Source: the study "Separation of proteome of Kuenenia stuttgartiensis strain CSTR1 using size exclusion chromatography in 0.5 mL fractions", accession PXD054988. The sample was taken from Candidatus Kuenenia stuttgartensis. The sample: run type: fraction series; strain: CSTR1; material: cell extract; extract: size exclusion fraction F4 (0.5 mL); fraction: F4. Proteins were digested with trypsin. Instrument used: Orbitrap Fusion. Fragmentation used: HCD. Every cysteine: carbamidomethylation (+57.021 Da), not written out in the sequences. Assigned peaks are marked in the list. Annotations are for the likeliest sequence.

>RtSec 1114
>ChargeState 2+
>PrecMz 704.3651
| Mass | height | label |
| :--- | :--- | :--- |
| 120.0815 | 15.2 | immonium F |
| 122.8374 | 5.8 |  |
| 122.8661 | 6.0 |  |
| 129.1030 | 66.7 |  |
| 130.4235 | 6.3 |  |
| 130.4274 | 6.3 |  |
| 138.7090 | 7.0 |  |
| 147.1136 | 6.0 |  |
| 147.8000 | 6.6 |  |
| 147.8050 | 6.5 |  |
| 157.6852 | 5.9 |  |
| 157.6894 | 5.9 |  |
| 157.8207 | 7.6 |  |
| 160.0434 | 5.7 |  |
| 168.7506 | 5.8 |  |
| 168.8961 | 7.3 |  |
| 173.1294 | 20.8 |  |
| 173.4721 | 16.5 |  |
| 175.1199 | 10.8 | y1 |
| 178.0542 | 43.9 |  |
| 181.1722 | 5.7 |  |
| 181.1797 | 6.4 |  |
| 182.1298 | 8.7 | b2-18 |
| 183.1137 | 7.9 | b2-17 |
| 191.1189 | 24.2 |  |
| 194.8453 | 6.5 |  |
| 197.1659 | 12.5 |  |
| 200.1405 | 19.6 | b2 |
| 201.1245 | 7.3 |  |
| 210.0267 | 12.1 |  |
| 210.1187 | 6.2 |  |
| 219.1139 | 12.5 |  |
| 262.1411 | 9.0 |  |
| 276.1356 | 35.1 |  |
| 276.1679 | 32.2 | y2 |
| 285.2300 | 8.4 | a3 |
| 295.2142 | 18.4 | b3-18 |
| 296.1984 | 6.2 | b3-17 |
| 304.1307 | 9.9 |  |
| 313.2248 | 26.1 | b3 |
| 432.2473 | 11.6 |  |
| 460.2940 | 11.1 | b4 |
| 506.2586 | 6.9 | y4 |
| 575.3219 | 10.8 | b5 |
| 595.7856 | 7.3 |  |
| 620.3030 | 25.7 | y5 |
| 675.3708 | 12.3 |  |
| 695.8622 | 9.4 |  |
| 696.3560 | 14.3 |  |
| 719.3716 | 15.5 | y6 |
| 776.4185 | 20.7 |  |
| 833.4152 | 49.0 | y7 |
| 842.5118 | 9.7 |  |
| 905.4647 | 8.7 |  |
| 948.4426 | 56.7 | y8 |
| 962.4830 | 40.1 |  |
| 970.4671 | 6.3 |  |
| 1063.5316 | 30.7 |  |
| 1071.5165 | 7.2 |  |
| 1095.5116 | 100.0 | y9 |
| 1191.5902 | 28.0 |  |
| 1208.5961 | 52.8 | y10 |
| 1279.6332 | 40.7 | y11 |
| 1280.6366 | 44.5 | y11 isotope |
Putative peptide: KAIFDNVNTETR [near certain]
Modified residues: none
Elemental formula: C60H98N18O21
Precursor error: +0.2 ppm
Bonds covered: 10 of 11
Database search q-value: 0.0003
Protein: Glutamate synthase (NADPH) large chain (KsCSTR_24380, Q1Q3W5)
Observed mass: 1406.716 Da
Cleavage: one end was not made by the enzyme
Order taken from the database: T9-E10